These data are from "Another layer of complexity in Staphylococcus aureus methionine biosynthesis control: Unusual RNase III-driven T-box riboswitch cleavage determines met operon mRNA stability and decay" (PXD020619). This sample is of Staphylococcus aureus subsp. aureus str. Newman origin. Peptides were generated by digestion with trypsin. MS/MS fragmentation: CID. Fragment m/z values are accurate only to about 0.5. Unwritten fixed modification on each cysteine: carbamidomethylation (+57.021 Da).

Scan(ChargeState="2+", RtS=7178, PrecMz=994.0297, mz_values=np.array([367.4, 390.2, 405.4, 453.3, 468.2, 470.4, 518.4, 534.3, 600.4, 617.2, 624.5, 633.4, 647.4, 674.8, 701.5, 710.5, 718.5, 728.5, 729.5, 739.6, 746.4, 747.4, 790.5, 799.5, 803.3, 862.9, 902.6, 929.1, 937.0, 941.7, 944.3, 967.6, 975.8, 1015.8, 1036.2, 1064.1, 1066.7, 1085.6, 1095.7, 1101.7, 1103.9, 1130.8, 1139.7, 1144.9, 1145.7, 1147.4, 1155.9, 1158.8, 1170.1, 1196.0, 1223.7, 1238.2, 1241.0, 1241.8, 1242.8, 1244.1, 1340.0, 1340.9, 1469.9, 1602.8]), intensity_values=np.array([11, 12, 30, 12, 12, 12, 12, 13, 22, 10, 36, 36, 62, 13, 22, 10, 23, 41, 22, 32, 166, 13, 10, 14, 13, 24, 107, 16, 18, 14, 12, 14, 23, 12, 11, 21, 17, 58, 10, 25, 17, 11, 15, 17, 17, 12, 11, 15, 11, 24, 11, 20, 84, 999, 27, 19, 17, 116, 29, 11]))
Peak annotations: y3 = 367.4, y6 = 624.5, b5 = 647.4, a6 = 718.5, b6-H2O = 728.5, y7 = 739.6, b6 = 746.4, b6 M+1 = 747.4, y8 = 902.6, b9 = 1085.6, y11 = 1241.8, y11 M+1 = 1242.8, y12 = 1340.9, y13 = 1469.9
Suggested sequence: LFEQEVPEIYDGTVIVK[Label:13C(6)15N(2)]
Conf.: 99%
Could also be: n/a
Modifications: a heavy SILAC label on K17; Formula: C86[13C]6H143N17[15N]2O29; Calculated monoisotopic mass: 1986.0441 Da; Precursor mass error: +0.4 ppm; Backbone bonds with an ion: 7 of 16; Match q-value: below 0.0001; From protein: Transcription termination/antitermination protein NusA (nusA, A0A0H3K8E2); Neutral mass: 1986.045 Da; Order taken from the database: L1-Q4, P7-I9, G12-V14, I15-K17